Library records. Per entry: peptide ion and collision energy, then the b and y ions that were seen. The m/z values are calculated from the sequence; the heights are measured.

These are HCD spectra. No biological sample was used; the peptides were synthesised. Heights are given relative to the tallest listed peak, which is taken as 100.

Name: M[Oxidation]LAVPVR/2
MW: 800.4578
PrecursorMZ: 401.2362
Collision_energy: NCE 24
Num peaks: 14
175.119 7 y1
235.658 1 y4++
261.127 30 b2
271.176 1 y5++
274.187 1 y2
327.719 1 y6++
332.164 25 b3
371.240 56 y3
431.232 4 b4
470.309 37 y4
528.285 1 b5
541.346 100 y5
627.353 1 b6
654.430 12 y6

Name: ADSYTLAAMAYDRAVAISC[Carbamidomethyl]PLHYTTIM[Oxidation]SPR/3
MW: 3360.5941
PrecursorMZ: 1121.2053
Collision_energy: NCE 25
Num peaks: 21
561.274 1 y9++
666.342 1 y11++
746.358 1 y12++
789.874 1 y13++
793.373 1 b8
821.419 1 y7
881.934 1 y15++
984.482 2 y8
1045.038 1 y18++
1121.541 100 y9
1184.083 1 y20++
1189.567 1 b22++
1219.601 1 y21++
1271.099 1 b23++
1285.122 1 y22++
1320.640 2 y23++
1331.678 1 y11
1356.159 1 y24++
1412.701 1 y25++
1599.747 1 b15
1670.784 1 b16

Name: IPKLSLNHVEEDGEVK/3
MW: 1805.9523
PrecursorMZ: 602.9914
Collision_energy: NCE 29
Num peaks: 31
147.113 23 y1
211.144 14 b2
246.181 36 y2
270.181 2 b5++
339.239 14 b3
432.245 19 y4
452.274 16 b8++
452.323 3 b4
501.808 12 b9++
521.246 11 y9++
539.355 3 b5
547.272 7 y5
566.330 5 b10++
578.267 7 y10++
634.810 4 y11++
676.315 21 y6
678.326 47 y12++
688.364 5 b12++
716.875 5 b13++
734.868 100 y13++
766.482 6 b7
781.396 24 b14++
798.915 81 y14++
805.357 55 y7
830.931 4 b15++
847.441 85 y15++
903.541 4 b8
904.426 26 y8
1041.485 6 y9
1155.528 4 y10
1355.644 2 y12

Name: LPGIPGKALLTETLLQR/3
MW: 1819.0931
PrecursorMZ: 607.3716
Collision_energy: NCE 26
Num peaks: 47
175.119 2 y1
208.634 1 y3++
211.144 6 b2
265.176 1 y4++
268.166 25 b3
303.178 4 y2
315.700 1 y5++
332.213 1 b7++
367.732 1 b8++
380.222 1 y6++
381.250 25 b4
416.262 9 y3
424.274 2 b9++
430.745 2 y7++
478.302 1 b5
480.816 1 b10++
487.287 1 y8++
529.346 6 y4
531.340 1 b11++
535.324 1 b6
579.348 1 y10++
595.861 2 b12++
630.393 14 y5
643.396 1 y11++
646.385 2 b13++
663.419 2 b7
671.906 2 y12++
702.927 2 b14++
720.433 100 y13++
734.456 2 b8
759.436 10 y6
776.975 2 y14++
805.485 17 y15++
823.498 1 b16++
847.540 3 b9
854.012 10 y16++
860.484 18 y7
960.624 2 b10
973.568 6 y8
1061.672 1 b11
1086.652 2 y9
1157.689 2 y10
1190.714 1 b12
1285.784 1 y11
1291.762 1 b13
1342.805 1 y12
1439.858 1 y13

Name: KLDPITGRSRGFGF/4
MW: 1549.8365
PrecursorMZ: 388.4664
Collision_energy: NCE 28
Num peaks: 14
166.086 15 y1
223.108 10 y2
242.186 1 b2
357.213 9 b3
398.884 1 y11+++
441.264 2 b8++
442.230 5 y8++
454.266 15 b4
462.593 2 b13+++
492.754 100 y9++
549.296 4 y10++
567.350 1 b5
597.823 2 y11++
670.331 1 y6

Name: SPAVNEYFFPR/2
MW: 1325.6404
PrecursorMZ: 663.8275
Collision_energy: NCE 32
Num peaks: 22
175.119 4 y1
185.092 35 b2
256.129 78 b3
272.172 19 y2
355.198 12 b4
419.240 12 y3
469.241 3 b5
536.267 1 y8++
566.309 18 y4
571.785 1 y9++
598.283 3 b6
620.311 12 y10++
729.372 34 y5
761.346 1 b7
858.414 23 y6
908.415 1 b8
972.457 100 y7
1055.483 1 b9
1071.526 41 y8
1142.563 36 y9
1152.536 1 b10
1239.616 1 y10

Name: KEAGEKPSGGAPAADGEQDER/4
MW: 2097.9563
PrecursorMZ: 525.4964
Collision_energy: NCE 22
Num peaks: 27
175.119 3 y1
274.127 9 y4++
304.162 5 y2
338.648 2 y5++
367.159 8 y6++
370.524 10 b12+++
394.203 3 b13+++
417.882 11 b14+++
419.188 23 y3
424.673 12 y7++
456.225 6 b15+++
460.191 5 y8++
475.232 4 b16+++
506.757 34 b11++
515.246 6 b5
518.246 5 b17+++
547.247 47 y4
555.283 3 b12++
590.801 100 b13++
626.320 47 b14++
676.290 9 y5
683.833 26 b15++
712.344 24 b16++
733.311 14 y6
776.866 5 b17++
848.338 10 y7
919.375 2 y8

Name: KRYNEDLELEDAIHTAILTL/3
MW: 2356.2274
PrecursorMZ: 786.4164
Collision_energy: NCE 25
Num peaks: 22
132.102 14 y1
233.150 77 y2
346.234 13 y3
403.693 2 b6++
459.318 2 y4
524.757 10 b8++
581.299 7 b9++
645.820 9 b10++
703.333 8 b11++
738.852 7 b12++
768.461 2 y7
795.394 6 b13++
806.379 4 b6
863.923 4 b14++
914.447 4 b15++
919.463 2 b7
949.966 44 b16++
1006.508 100 b17++
1048.506 4 b8
1063.050 89 b18++
1113.574 17 b19++
1196.652 4 y11

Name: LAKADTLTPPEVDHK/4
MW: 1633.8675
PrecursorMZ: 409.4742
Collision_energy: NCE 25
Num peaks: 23
142.589 4 y2++
147.113 22 y1
185.128 9 b2
249.637 6 y4++
274.477 3 y7+++
284.172 33 y2
308.159 5 y8+++
357.213 5 b7++
362.685 20 y6++
399.199 10 y3
407.737 19 b8++
411.211 100 y7++
456.263 5 b9++
461.735 26 y8++
498.267 17 y4
499.287 11 b5
507.935 5 y14+++
600.335 39 b6
627.310 16 y5
713.419 18 b7
724.362 55 y6
814.467 5 b8
821.415 17 y7

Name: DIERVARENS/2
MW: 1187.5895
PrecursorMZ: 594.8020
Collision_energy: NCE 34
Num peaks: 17
106.050 2 y1
220.093 4 y2
229.118 11 b2
349.135 1 y3
358.161 2 b3
416.225 22 y7++
420.738 11 b7++
480.746 5 y8++
485.259 13 b8++
505.237 4 y4
514.262 8 b4
537.289 100 y9++
542.281 22 b9++
576.274 13 y5
613.330 4 b5
675.342 14 y6
684.367 8 b6

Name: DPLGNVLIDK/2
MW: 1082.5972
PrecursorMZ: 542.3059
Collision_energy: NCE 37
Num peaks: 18
147.113 30 y1
213.087 93 b2
262.140 78 y2
326.171 21 b3
375.224 59 y3
383.193 9 b4
436.266 2 y8++
484.792 18 y9++
488.308 42 y4
497.235 7 b5
587.376 13 y5
596.304 12 b6
701.419 12 y6
709.388 5 b7
758.441 100 y7
822.472 1 b8
871.525 37 y8
968.578 1 y9

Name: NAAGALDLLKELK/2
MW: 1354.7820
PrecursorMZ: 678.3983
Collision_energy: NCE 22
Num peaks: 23
147.113 22 y1
186.087 42 b2
257.124 35 b3
260.197 51 y2
314.146 6 b4
385.183 22 b5
389.239 17 y3
498.267 6 b6
517.334 15 y4
548.803 5 b11++
550.340 21 y10++
585.858 100 y11++
613.294 8 b7
621.377 19 y12++
743.503 21 y6
858.529 36 y7
967.557 6 b10
971.614 35 y8
1042.651 18 y9
1096.600 36 b11
1099.672 75 y10
1170.709 33 y11
1209.684 35 b12

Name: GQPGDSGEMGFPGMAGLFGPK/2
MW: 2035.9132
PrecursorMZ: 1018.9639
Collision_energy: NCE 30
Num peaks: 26
147.113 2 y1
186.087 10 b2
244.166 10 y2
283.140 1 b3
301.187 16 y3
448.255 19 y4
542.221 1 b6
561.340 4 y5
599.242 1 b7
618.361 12 y6
689.398 10 y7
728.285 1 b8
820.439 3 y8
859.325 1 b9
877.460 6 y9
916.346 1 b10
926.424 53 y19++
974.513 100 y10
1063.415 1 b11
1121.581 12 y11
1178.603 28 y12
1309.643 15 y13
1438.686 3 y14
1495.707 6 y15
1582.739 4 y16
1851.840 1 y19